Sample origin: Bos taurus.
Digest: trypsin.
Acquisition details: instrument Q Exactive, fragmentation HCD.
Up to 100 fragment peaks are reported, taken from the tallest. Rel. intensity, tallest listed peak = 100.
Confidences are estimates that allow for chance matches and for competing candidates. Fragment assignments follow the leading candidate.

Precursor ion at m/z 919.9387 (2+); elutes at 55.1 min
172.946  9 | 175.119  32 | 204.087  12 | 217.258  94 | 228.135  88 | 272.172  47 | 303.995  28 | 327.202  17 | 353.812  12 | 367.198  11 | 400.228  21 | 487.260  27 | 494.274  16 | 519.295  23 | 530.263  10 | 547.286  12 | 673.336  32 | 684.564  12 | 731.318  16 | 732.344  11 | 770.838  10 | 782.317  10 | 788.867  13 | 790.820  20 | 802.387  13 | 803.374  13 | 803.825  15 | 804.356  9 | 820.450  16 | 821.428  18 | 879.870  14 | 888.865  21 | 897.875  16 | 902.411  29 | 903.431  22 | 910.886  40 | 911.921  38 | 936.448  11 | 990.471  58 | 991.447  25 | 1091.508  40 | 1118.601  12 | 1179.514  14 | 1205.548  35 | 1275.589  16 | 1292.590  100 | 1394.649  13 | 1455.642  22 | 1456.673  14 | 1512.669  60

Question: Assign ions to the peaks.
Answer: {"y(1)": 175.119, "y(2)": 272.172, "y(3)": 400.228, "y(4)": 487.260, "y(5)": 673.336, "y(6)": 802.387, "y(7)": 903.431, "y(8)": 990.471, "y(9)": 1091.508, "y(10)": 1205.548, "y(11)": 1292.590, "y(12)": 1455.642, "y(13)": 1512.669, "b(2)": 228.135, "b(3)": 327.202, "b(5)": 547.286, "b(9)": 936.448, "b(4)-NH3": 367.198, "b(5)-NH3": 530.263, "a(5)": 519.295}

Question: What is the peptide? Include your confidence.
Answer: LNVGYSNTSTEWSQPR
How sure: 99%
Other possibilities: nothing close